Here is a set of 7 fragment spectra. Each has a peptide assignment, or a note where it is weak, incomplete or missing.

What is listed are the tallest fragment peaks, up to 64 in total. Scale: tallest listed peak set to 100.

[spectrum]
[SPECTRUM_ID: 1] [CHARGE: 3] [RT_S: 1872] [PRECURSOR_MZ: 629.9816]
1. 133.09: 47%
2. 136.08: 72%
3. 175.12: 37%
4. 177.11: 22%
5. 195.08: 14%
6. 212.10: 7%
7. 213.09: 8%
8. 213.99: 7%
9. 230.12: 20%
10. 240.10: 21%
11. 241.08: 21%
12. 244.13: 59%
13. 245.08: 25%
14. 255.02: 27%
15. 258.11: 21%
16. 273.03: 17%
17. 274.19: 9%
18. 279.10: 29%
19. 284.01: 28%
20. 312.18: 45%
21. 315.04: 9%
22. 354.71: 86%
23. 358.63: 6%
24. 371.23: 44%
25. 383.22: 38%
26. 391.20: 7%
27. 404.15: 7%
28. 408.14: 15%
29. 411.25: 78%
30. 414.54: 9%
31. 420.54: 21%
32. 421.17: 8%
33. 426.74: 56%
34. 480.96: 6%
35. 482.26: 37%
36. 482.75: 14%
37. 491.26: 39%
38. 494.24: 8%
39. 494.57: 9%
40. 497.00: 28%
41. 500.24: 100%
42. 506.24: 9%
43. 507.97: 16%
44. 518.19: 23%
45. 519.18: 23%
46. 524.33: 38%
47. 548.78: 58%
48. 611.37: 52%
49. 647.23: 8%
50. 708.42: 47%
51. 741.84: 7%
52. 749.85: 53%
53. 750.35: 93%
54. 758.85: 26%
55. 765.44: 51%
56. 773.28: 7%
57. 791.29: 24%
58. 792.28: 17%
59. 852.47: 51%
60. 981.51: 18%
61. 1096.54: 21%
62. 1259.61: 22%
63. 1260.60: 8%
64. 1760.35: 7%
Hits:
* [Carbamyl]-ISKQEYDESGPSIVHR, probability 0.99
Identified fragments:
y13-NH3^2+	750.35
y6^2+	354.71
y3	411.25
imm. Y	136.08
b2	244.13
y10^2+	548.78
y8^2+	426.74
y13-H2O^2+	749.85
y5	611.37
y7	765.44
y8	852.47
y6	708.42
y2	312.18
y9^2+	491.26
y7^2+	383.22
y4	524.33
y1	175.12
y9-H2O^2+	482.26
internal-YD	279.10
y13^2+	758.85
internal-DE	245.08
y11	1259.61
y10	1096.54
internal-QE-H2O	240.10
internal-QE	258.11
internal-QE-CO	230.12
y9	981.51
internal-EYD	408.14
y9-NH3^2+	482.75
y13^3+	506.24
internal-QEY	421.17

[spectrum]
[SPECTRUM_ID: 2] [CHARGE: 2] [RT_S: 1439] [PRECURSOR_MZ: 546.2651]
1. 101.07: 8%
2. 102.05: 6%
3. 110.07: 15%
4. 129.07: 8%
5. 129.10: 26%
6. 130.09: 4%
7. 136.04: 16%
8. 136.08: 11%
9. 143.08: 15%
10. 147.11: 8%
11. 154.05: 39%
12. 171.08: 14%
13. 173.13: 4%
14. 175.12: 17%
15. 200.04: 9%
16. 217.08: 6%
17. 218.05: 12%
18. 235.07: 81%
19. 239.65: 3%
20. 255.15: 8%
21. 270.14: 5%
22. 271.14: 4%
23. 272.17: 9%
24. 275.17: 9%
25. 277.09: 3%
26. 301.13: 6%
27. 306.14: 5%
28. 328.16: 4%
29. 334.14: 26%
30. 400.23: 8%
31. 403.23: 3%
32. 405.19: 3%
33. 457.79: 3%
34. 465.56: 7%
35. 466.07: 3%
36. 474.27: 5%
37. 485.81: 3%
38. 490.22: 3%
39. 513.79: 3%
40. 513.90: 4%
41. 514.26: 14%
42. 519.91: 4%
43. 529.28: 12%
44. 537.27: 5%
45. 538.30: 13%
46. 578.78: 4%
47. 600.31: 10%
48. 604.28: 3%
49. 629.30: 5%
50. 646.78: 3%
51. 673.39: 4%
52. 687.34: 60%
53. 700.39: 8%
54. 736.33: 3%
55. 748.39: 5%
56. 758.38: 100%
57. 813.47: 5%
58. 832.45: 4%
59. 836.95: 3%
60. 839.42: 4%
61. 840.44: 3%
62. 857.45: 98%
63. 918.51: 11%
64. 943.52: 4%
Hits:
* SM[Oxidation]VASAEQPR, probability 0.90
Identified fragments:
y7	758.38
y8	857.45
b2	235.07
y6	687.34
b3	334.14
y1	175.12
b2-CH4SO	171.08
prec-CH4SO^2+	514.26
y4	529.28
y5	600.31
y2	272.17
y2-NH3	255.15
imm. Q	101.07
y3	400.23
imm. E	102.05
a3	306.14

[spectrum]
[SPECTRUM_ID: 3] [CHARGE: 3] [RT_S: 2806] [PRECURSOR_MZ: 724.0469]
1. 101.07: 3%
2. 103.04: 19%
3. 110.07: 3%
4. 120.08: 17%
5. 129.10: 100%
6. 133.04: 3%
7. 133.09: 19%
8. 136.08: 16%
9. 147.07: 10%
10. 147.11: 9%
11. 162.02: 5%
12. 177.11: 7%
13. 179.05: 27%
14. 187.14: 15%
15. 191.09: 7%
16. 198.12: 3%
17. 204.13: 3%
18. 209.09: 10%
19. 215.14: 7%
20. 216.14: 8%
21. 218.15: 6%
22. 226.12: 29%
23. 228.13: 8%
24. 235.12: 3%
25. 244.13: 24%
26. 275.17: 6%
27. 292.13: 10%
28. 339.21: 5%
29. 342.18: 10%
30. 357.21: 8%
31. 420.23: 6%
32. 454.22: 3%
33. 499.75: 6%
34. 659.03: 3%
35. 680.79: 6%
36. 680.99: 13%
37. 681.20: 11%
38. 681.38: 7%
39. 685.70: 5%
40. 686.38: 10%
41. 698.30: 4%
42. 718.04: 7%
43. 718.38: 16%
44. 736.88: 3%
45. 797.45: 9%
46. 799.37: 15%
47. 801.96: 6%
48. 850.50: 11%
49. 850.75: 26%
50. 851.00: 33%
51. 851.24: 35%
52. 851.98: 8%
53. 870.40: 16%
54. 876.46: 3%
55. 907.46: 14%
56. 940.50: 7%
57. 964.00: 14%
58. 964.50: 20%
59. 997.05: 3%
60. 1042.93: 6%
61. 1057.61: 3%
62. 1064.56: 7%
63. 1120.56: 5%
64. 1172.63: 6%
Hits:
* DKLNNLVLFDKATYDKLC[Carbamidomethyl], probability 0.99
Species: Homo sapiens
Identified fragments:
b2-H2O	226.12
y1	179.05
b2	244.13
y16^2+ isotope	964.50
imm. F	120.08
y7	870.40
prec-NH3^3+	718.38
imm. Y	136.08
y6	799.37
y15^2+	907.46
y16^2+	964.00
b12^2+	686.38
y2	292.13
internal-LNN	342.18
b7	797.45
a2	216.14
b3	357.21
prec-H2O^3+	718.04
y8^2+	499.75
b10	1172.63
y3	420.23
b3-H2O	339.21
imm. C(cam)	133.04
b9	1057.61
y12^2+	736.88
b4-NH3	454.22

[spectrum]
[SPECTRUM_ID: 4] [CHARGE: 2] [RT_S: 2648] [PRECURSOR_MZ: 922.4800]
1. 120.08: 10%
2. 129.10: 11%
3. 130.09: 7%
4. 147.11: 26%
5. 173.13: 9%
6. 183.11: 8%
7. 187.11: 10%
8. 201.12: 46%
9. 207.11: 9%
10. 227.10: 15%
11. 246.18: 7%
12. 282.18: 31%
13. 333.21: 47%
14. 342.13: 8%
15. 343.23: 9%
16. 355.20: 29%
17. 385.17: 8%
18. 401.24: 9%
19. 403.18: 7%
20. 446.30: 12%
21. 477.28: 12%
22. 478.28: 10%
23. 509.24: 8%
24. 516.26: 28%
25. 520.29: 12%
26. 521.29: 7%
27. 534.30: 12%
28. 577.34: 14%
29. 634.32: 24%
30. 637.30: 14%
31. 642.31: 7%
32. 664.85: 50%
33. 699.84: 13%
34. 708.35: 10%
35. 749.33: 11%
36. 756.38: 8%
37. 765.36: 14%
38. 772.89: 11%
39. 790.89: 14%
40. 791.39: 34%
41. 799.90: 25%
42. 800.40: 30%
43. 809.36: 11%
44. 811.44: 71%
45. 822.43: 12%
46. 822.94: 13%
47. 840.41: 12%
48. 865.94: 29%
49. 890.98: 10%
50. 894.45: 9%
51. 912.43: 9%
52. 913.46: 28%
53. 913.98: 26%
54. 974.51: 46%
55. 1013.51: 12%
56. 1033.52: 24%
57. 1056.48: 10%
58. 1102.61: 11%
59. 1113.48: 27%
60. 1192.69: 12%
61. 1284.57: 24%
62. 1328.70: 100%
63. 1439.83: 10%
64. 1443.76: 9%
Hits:
* ISVTDPEKYPHMLSVK, probability 0.99
Species: Homo sapiens
Identified fragments:
y11	1328.70
y7	811.44
y11^2+	664.85
y3	333.21
y8	974.51
b2	201.12
b14-NH3^2+	791.39
b3-H2O	282.18
b14^2+ isotope	800.40
y15^2+	865.94
internal-PEK	355.20
b5	516.26
prec-H2O^2+	913.46
y1	147.11
prec-NH3^2+	913.98
b14^2+	799.90
b9	1033.52
b11^2+	634.32
internal-PE	227.10
b14-H2O^2+	790.89
y5	577.34
y14^2+ isotope	822.94
b12^2+	699.84
y4	446.30
y14^2+	822.43
b15-H2O^2+	840.41
y13^2+	772.89
y9	1102.61
y1-H2O	129.10
internal-SV	187.11
b4	401.24
a2	173.13
b13^2+	756.38
b2-H2O	183.11
internal-DPE	342.13
internal-SVTD	403.18
y1-NH3	130.09
y2	246.18

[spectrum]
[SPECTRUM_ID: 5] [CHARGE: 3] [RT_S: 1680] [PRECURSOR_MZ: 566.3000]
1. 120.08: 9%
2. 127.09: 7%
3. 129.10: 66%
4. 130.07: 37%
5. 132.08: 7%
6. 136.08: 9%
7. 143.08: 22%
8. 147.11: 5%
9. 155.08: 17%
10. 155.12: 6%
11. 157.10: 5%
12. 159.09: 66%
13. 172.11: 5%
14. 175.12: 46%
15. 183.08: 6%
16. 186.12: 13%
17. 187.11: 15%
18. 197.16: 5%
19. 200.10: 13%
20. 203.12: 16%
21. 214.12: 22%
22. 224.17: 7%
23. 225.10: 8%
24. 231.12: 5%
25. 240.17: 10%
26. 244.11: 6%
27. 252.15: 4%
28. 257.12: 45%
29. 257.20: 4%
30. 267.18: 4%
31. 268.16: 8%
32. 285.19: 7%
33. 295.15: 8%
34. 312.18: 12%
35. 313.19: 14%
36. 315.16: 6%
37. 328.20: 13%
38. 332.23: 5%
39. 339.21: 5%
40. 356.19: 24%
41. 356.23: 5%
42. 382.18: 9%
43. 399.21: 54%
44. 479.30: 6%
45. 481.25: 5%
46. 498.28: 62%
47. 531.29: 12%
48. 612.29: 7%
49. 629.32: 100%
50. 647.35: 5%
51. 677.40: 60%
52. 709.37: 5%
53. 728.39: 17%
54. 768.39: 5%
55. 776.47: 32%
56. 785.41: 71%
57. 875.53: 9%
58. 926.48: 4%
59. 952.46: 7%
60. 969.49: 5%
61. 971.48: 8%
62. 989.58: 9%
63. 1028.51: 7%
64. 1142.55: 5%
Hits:
* [Carbamyl]-KLAQANGWGVMVSHR, probability 0.90
Species: Homo sapiens
Identified fragments:
y5	629.32
y7	785.41
internal-GV-CO	129.10
imm. W	159.09
y4	498.28
y3	399.21
y1	175.12
y6	728.39
internal-VM-CO	203.12
internal-VS	187.11
internal-LAQ	313.19
internal-AQ	200.10
y2	312.18
y3-NH3	382.18
y8	971.48
internal-SH	225.10
b2-NH3	268.16
y2-NH3	295.15
b9-NH3	952.46
y9	1028.51
y5-NH3	612.29
b2	285.19
y5^2+	315.16
internal-GW	244.11
b3-NH3	339.21
internal-VM	231.12
y4-NH3	481.25
y7-NH3	768.39
b7-NH3	709.37
b3	356.23
y10	1142.55
internal-GV	157.10
b1	172.11
b9	969.49
b2-H2O	267.18
a2	257.20

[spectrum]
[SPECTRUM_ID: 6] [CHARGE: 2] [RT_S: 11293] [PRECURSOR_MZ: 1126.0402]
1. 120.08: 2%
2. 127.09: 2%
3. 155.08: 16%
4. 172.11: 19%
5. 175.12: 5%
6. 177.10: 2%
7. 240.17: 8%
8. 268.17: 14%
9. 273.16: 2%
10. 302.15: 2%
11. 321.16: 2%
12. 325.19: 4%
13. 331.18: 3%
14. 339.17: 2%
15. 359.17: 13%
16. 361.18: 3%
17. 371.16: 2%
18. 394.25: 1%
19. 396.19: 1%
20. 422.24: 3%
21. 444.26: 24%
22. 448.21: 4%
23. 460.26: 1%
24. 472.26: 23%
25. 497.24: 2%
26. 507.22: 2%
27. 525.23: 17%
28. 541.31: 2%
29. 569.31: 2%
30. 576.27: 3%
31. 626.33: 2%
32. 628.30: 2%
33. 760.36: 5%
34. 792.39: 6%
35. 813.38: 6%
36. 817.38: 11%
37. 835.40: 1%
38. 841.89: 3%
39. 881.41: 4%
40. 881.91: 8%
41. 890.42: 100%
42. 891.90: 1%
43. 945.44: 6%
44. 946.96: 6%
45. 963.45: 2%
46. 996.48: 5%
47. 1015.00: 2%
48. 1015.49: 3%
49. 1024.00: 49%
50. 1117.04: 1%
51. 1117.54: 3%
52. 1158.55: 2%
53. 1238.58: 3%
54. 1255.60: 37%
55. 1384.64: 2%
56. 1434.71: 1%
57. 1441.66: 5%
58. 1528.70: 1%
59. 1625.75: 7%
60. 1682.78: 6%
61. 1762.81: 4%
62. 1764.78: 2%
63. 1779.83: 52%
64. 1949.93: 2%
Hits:
* GFPGLPGPSGEPGKQ[Deamidated]GAPGASGDRG, probability 0.90
Species: Homo sapiens
Identified fragments:
y20^2+	890.42
y20	1779.83
y23^2+	1024.00
y14	1255.60
a5	444.26
b5	472.26
internal-PGPSGE	525.23
internal-PG	155.08
internal-PGL	268.17
b4	359.17
y20-NH3^2+	881.91
y18	1625.75
y19	1682.78
y18^2+	813.38
y21^2+	946.96
y16	1441.66
b11	996.48
y20-H2O^2+	881.41
y20-NH3	1762.81
internal-GLPG	325.19
y14-NH3	1238.58
y23-NH3^2+	1015.49
a4	331.18
internal-PGLPG	422.24
prec-NH3^2+	1117.54
y19^2+	841.89
internal-PGPS	339.17
a2	177.10
a6	541.31
y15	1384.64
y14^2+	628.30
imm. F	120.08
internal-PG-CO	127.09
b3	302.15
y22	1949.93
internal-PSGE	371.16
b7	626.33
y23-H2O^2+	1015.00
b6	569.31
y13	1158.55
y17	1528.70
internal-PGPSG	396.19
prec-H2O^2+	1117.04

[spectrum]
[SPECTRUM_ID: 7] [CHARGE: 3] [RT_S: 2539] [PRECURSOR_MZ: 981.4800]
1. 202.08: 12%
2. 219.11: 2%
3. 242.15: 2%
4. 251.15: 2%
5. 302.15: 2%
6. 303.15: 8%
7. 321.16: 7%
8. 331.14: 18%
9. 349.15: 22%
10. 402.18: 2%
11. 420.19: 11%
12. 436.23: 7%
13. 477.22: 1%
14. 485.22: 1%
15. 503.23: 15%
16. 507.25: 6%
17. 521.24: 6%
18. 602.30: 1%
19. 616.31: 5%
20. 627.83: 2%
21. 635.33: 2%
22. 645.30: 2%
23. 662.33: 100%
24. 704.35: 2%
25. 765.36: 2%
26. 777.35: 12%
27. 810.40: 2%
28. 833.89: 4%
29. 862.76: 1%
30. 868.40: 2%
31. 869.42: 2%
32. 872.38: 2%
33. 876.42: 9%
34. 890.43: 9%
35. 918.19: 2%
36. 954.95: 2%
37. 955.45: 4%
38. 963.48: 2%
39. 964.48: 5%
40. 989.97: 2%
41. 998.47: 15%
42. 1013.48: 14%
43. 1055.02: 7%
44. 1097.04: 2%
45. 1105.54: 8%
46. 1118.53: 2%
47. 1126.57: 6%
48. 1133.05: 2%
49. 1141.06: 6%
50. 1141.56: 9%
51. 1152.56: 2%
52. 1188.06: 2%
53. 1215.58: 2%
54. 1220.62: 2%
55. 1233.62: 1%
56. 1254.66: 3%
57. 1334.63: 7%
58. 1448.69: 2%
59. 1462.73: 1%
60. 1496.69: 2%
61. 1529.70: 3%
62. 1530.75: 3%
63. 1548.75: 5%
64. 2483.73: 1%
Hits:
* N[Deamidated]LKGTFATLSELHC[Carbamidomethyl]DKLHVDPENFR, probability 0.75
* NLKGTFATLSELHC[Carbamidomethyl]DKLHVDPENFR isolated at M+1, probability 0.15
Species: Homo sapiens
Identified fragments (top candidate):
y5	662.33
y16^2+	998.47
y8	1013.48
y6	777.35
b20^2+ isotope	1141.56
y7	876.42
y14^2+	890.43
y18^2+	1105.54
y3	436.23
y17^2+	1055.02
y9	1126.57
b20^2+	1141.06
y8^2+	507.25
y13^2+	833.89
y10	1254.66
y12	1529.70
y10^2+	627.83
y12^2+	765.36
y16-NH3^2+	989.97
y15^2+	954.95
y18-NH3^2+	1097.04
y5-NH3	645.30
internal-FA	219.11
internal-LH	251.15

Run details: Source species: Homo sapiens. The data were collected using HCD fragmentation.